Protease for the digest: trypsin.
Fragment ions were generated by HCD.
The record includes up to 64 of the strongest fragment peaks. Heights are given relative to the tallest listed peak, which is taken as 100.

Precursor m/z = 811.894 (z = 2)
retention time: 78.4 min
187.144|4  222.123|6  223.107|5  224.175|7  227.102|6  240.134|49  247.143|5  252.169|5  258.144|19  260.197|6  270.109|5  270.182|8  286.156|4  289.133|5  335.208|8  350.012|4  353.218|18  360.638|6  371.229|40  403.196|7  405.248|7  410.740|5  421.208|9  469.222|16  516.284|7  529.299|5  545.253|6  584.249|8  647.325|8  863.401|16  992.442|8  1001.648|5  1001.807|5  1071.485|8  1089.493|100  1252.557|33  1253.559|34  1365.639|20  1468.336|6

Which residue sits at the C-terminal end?
Arginine (R)

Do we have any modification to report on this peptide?
None to report.

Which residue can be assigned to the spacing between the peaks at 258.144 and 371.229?
Gap of 113.085 observed, consistent with residue mass 113.084 for leucine or isoleucine (L/I).

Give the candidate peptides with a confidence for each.
EKIYPESETNAWR (0.99)

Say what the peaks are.
647.325,y5+
863.401,y7+
992.442,y8+
1089.493,y9+
545.253,y9++
1252.557,y10+
1365.639,y11+
258.144,b2+
371.229,b3+
1071.485,y9-H2O+
240.134,b2-H2O+
353.218,b3-H2O+
516.284,b4-H2O+
227.102,internal PE
405.248,internal KIY
1253.559,y10+ iso1